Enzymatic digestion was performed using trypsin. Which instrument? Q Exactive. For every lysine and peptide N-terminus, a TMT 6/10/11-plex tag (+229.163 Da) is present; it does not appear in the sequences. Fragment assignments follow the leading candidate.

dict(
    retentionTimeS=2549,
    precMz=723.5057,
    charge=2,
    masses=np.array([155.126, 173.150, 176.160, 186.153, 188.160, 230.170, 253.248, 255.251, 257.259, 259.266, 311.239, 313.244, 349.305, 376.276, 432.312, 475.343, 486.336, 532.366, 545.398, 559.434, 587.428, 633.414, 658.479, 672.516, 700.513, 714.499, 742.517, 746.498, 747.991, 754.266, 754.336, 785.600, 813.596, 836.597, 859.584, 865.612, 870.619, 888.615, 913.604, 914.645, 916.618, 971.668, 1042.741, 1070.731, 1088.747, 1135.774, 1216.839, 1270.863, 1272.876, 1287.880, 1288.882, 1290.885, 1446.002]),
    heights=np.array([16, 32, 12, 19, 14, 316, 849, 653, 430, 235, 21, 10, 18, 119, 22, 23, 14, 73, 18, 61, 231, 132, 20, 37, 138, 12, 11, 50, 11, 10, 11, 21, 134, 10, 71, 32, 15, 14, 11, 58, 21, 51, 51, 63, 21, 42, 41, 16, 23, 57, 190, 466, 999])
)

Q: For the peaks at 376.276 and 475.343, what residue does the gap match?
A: The peaks are 99.067 apart, matching valine (V) with residue mass 99.068.

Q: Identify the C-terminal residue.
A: Lysine, symbol K.

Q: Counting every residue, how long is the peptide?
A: 7 residues in total.

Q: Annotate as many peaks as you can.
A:
376.276: y1
475.343: y2
532.366: y3
633.414: y4
746.498: y5
859.584: y6
587.428: b1
700.513: b2
813.596: b3
914.645: b4
971.668: b5
486.336: b5^2+
1070.731: b6
559.434: a1
672.516: a2
785.600: a3
1042.741: a6
714.499: precursor-H2O^2+
1446.002: precursor
230.170: intact tag

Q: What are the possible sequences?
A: KLITGVK - 99%